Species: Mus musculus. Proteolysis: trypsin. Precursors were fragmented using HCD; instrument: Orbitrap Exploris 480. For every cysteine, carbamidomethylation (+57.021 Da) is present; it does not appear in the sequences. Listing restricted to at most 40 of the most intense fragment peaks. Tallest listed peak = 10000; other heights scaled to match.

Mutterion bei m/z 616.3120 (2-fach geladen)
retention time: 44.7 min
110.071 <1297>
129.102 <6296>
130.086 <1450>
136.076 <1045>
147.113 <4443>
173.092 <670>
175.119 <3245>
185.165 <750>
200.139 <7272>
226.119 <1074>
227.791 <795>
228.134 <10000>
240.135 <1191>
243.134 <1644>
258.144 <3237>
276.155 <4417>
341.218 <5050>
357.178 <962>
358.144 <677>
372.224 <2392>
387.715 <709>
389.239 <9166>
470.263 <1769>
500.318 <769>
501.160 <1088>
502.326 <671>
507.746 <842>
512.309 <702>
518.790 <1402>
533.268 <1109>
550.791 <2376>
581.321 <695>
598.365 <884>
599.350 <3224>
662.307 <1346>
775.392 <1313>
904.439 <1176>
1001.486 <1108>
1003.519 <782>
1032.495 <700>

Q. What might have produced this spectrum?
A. MPEM(ox)NIKPQK
Match probability: 0.99

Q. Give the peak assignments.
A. y1-H2O at 129.102 | y1 at 147.113 | y2-NH3 at 258.144 | y3 at 372.224 | y9(2+) at 550.791 | y1-NH3 at 130.086 | y9-CH4SO(2+) at 518.790 | y8 at 1003.519 | y4 at 500.318 | b3 at 358.144

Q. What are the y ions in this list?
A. y1, y3, y4, y8 and y9.